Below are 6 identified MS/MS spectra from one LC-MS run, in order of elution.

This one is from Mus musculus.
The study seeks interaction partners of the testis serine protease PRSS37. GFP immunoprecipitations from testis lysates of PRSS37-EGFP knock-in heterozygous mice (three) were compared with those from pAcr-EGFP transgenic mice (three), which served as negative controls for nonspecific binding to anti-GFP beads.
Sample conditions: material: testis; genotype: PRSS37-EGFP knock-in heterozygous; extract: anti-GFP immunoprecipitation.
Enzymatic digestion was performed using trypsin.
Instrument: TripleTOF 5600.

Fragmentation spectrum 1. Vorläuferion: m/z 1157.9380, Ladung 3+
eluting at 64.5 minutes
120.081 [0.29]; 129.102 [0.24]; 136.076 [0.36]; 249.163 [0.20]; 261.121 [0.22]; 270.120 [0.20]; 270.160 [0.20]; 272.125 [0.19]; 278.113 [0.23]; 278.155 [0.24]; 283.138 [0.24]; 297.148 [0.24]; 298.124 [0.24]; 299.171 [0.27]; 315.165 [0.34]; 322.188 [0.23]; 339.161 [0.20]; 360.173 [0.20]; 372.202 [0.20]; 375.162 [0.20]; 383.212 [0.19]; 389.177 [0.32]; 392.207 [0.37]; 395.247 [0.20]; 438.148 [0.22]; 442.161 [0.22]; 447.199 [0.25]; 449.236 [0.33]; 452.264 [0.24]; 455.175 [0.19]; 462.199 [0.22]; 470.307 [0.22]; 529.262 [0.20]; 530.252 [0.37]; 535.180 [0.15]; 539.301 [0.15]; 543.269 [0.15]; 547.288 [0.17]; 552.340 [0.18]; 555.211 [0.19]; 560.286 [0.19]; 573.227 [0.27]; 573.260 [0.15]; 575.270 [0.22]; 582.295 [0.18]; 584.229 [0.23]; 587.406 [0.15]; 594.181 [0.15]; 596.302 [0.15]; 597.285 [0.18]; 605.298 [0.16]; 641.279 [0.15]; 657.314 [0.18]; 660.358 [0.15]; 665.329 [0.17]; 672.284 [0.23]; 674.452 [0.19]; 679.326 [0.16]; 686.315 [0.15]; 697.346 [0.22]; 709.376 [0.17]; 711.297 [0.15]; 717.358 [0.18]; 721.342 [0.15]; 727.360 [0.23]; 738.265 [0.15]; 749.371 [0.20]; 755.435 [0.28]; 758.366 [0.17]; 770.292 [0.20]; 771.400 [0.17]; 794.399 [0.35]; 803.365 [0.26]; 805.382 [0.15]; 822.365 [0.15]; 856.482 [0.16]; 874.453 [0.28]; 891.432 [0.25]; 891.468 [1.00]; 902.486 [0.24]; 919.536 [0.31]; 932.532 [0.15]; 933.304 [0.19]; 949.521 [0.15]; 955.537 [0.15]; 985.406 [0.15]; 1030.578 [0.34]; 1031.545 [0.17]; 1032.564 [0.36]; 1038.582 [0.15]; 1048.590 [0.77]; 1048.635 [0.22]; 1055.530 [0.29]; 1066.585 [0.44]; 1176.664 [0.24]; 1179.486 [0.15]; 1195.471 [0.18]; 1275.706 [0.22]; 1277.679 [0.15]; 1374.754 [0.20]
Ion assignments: 587.406 [y5]; 674.452 [y6 +S]; 1048.590 [y9 +PYN]; 1176.664 [y10 +Q]; 1275.706 [y11 +V]; 919.536 [b8]; 1066.585 [b9 +F]; 1277.679 [b11 +PN]; 129.102 [y1-H2O]; 1030.578 [y9-H2O]; 552.340 [b5-H2O]; 902.486 [b8-NH3]; 120.081 [imm. F]; 136.076 [imm. Y]
Best candidate: KLVQTYSVFPNQDEM[+15.9949]SDVVVQPYNSLLTLK
Assignment confidence: highly likely, 90%

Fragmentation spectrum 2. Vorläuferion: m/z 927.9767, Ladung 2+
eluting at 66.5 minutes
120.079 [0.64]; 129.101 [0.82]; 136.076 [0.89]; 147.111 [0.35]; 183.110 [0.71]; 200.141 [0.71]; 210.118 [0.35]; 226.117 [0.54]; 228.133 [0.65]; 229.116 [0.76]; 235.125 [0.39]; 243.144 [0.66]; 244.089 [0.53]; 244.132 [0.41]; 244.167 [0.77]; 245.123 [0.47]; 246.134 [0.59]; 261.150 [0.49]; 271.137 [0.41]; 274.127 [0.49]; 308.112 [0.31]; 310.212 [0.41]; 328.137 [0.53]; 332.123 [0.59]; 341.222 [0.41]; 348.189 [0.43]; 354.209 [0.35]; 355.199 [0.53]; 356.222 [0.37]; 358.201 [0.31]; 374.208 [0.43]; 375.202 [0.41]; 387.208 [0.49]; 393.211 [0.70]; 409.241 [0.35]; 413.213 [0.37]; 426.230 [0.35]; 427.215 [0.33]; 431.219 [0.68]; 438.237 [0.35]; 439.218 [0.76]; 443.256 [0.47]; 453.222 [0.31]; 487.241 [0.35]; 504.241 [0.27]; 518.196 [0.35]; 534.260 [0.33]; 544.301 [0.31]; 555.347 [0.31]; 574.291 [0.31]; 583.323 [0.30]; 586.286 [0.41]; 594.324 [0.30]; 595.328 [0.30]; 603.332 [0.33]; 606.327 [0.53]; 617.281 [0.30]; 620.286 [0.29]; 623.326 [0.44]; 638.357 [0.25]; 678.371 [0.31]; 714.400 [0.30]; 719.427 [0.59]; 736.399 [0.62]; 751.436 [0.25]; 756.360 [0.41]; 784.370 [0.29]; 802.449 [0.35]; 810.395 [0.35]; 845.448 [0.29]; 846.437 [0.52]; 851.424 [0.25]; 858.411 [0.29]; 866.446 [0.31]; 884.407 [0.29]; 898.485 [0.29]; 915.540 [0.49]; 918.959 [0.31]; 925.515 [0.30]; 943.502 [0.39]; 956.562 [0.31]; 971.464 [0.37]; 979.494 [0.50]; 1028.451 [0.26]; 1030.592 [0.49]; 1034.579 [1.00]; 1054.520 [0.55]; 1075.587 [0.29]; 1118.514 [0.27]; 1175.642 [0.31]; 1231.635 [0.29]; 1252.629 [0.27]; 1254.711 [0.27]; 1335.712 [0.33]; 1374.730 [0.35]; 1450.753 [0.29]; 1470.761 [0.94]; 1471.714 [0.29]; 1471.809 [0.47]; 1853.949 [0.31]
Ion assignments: 147.111 [y1 +K]; 244.167 [y2 +P]; 443.256 [y4 +AQ]; 606.327 [y5 +Y]; 866.446 [y7 +M[+15.9949]L]; 1252.629 [y10 +C[+57.0215]IL]; 228.133 [b2 +QV]; 341.222 [b3 +L]; 129.101 [y1-H2O]; 355.199 [y3-NH3]; 426.230 [y4-NH3]; 802.449 [y7-CH4SO]; 1075.587 [y9-NH3]; 1335.712 [y11-CH4SO]; 438.237 [b4-H2O]; 439.218 [b4-NH3]; 586.286 [b5-NH3]; 858.411 [b7-H2O]; 1231.635 [b10-H2O]; 200.141 [a2]; 918.959 [precursor-H2O++]; 348.189 [int. LYA]; 374.208 [int. ILM[+15.9949]]; 387.208 [int. C[+57.0215]IL]; 120.079 [imm. F]; 136.076 [imm. Y]
Best candidate: QVLDFC[+57.0215]ILM[+15.9949]LYAQPK
Assignment confidence: almost certain, 99%

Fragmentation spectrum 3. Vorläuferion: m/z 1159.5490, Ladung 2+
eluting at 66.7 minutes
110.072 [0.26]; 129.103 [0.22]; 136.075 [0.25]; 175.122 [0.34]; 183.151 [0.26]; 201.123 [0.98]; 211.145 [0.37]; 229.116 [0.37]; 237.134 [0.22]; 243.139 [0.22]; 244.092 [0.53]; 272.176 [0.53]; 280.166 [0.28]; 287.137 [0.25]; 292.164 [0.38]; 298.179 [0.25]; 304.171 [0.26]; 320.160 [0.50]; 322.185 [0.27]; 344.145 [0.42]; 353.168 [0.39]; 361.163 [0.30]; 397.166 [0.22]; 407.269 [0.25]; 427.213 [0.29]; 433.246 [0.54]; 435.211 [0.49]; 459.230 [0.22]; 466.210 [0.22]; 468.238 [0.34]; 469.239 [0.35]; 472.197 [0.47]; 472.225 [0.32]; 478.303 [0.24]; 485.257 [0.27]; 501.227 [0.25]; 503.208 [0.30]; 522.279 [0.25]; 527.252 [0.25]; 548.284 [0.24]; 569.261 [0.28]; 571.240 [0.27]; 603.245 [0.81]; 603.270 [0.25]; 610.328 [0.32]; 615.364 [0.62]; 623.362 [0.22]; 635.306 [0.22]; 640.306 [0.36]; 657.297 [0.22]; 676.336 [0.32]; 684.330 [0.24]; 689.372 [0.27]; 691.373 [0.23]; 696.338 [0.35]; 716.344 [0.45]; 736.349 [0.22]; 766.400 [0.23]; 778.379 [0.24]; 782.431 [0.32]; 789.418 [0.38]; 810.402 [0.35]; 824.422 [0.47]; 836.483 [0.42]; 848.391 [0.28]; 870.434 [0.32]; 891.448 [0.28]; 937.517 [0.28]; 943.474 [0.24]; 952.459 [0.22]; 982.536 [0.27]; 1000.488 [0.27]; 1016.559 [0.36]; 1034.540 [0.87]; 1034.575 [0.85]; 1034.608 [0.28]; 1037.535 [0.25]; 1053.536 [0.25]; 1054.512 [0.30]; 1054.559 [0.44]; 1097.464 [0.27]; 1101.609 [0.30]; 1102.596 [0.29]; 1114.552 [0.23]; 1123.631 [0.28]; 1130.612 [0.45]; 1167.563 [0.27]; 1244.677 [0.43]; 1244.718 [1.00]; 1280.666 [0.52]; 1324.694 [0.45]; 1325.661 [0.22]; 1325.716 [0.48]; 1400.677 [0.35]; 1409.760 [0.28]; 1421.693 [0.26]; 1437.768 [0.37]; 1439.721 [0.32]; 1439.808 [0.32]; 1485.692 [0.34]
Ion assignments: 407.269 [y3 +IFK]; 478.303 [y4 +A]; 615.364 [y5 +H]; 229.116 [b2 +DI]; 344.145 [b3 +D]; 472.197 [b4 +Q]; 603.245 [b5 +M]; 1000.488 [b9]; 129.103 [y1-H2O]; 1439.721 [y13-CH4SO]; 1485.692 [y13-H2O]; 201.123 [a2]; 110.072 [imm. H]
Best candidate: DIDQMLVNAM[+15.9949]ENAEIHAIFK
Assignment confidence: highly likely, 90%

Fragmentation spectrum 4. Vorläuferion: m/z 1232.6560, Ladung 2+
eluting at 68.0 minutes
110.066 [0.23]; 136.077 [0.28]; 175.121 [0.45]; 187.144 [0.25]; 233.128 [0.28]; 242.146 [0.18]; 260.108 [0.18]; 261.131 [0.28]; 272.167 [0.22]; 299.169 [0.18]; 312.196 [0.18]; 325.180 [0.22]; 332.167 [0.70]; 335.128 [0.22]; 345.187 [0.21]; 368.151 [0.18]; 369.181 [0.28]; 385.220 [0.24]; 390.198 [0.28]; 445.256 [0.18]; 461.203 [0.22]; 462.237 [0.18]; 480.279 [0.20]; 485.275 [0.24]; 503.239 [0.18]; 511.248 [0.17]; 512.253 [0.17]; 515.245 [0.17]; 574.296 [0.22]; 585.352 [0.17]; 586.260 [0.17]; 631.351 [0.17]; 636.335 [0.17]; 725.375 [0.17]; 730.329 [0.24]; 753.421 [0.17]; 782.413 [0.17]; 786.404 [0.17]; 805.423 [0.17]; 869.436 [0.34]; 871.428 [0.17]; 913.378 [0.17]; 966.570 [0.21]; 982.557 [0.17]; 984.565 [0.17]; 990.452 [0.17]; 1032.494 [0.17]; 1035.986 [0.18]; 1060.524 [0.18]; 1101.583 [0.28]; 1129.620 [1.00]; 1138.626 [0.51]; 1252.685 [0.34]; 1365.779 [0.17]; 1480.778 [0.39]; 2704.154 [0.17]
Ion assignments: 175.121 [y1 +R]; 1138.626 [y9]; 1252.685 [y10 +N]; 1365.779 [y11 +L]; 1480.778 [y12 +D]; 332.167 [b3 +IAM[+15.9949]]; 445.256 [b4 +L]; 574.296 [b5 +E]; 984.565 [b9]; 312.196 [int. PLT]; 136.077 [imm. Y]
Best candidate: IAM[+15.9949]LEPLTVDLNPQYYLLVSR
Assignment confidence: highly likely, 90%

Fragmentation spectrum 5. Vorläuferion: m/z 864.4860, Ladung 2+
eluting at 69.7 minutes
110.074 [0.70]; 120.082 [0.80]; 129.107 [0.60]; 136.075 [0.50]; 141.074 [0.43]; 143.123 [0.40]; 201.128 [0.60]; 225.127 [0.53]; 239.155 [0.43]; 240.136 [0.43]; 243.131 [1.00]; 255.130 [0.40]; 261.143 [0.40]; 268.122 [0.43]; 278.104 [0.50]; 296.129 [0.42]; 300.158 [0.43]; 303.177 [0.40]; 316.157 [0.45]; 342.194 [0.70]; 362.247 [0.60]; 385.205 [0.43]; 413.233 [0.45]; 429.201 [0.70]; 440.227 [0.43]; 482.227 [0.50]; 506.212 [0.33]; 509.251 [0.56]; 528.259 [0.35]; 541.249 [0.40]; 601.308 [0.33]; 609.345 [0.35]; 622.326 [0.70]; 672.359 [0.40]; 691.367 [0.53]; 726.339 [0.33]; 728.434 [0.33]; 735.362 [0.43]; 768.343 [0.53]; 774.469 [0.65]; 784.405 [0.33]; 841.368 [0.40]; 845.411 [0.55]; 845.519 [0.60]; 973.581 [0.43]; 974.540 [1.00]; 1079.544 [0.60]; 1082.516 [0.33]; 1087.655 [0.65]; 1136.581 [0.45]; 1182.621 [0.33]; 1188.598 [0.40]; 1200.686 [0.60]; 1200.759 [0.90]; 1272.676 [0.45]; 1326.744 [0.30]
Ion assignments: 362.247 [y3 +SKK]; 774.469 [y7]; 845.519 [y8 +A]; 974.540 [y9 +E]; 1087.655 [y10 +L]; 300.158 [b3 +GEL]; 429.201 [b4 +E]; 528.259 [b5 +V]
Best candidate: GELEVLLEAAIDLSKK
Assignment confidence: almost certain, 98%

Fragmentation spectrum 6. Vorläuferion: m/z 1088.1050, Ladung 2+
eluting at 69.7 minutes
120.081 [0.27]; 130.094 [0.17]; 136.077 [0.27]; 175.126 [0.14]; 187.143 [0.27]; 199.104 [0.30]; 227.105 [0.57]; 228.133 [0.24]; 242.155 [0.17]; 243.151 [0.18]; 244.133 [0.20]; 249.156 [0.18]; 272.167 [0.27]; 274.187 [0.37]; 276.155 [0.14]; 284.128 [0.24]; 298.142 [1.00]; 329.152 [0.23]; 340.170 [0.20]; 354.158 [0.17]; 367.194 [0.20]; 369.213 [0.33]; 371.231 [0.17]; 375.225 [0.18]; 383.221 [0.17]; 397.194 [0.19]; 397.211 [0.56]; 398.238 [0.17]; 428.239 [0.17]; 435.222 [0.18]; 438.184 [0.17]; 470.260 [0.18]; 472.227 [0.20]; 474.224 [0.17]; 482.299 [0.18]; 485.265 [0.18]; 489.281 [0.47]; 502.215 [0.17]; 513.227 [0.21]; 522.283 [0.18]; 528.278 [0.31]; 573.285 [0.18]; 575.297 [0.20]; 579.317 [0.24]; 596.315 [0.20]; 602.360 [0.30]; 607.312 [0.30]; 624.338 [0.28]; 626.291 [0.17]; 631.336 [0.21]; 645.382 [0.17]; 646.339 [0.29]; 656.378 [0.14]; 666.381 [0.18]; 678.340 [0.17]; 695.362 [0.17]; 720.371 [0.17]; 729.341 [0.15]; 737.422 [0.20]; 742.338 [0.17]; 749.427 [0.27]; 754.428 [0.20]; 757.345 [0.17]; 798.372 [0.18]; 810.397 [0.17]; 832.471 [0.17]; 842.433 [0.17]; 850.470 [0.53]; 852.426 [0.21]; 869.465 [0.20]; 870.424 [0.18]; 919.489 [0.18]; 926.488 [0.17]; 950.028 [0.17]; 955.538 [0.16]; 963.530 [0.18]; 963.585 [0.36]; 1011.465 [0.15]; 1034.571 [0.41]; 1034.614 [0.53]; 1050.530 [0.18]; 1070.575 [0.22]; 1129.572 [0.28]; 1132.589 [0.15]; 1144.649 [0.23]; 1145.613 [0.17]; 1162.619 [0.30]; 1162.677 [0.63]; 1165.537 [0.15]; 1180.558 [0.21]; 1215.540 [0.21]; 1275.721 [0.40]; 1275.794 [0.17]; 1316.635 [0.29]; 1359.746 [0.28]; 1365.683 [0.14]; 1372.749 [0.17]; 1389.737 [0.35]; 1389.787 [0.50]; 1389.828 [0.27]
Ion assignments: 489.281 [y4]; 602.360 [y5 +L]; 749.427 [y6 +F]; 850.470 [y7 +T]; 1034.614 [y9 +AL]; 1162.677 [y10 +Q]; 1275.721 [y11 +L]; 1389.787 [y12 +N]; 950.028 [y17++]; 832.471 [y7-H2O]; 1144.649 [y10-H2O]; 1145.613 [y10-NH3]; 1372.749 [y12-NH3]; 249.156 [a2]; 398.238 [int. AVLN]; 120.081 [imm. F]; 136.077 [imm. Y]
Best candidate: YIPEAVLNLQALTFLNISR
Assignment confidence: almost certain, 99%